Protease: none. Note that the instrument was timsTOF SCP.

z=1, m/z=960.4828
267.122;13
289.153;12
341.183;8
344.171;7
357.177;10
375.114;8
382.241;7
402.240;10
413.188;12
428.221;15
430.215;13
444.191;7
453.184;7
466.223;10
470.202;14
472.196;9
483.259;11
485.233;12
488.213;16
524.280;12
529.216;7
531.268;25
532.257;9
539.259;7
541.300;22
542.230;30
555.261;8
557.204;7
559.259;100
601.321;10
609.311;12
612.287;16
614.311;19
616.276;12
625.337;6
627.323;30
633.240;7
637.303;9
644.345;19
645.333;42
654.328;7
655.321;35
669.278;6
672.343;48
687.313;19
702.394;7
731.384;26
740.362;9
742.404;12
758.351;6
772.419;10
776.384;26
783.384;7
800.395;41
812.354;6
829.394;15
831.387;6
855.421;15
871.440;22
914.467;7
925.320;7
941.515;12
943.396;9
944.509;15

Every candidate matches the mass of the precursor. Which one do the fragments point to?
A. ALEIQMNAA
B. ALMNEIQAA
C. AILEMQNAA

Answer: B
Totals of matched b and y ions: 3 for A, 8 for B and 3 for C.

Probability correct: 0.90
Close rivals: DTRGELQAA - 0.05
Fragment ions (best match):
y3 289.15
y4 402.24
y6 645.33
b4 430.22
b5 559.26
b6 672.34
b7 800.40
b8 871.44
y6-18 627.32
y7-18 758.35
b4-17 413.19
b5-17 542.23
b6-18 654.33
b6-17 655.32
b7-17 783.38
a5 531.27
a6 644.35
a7 772.42
NEI internal 357.18
NEIQ internal 485.23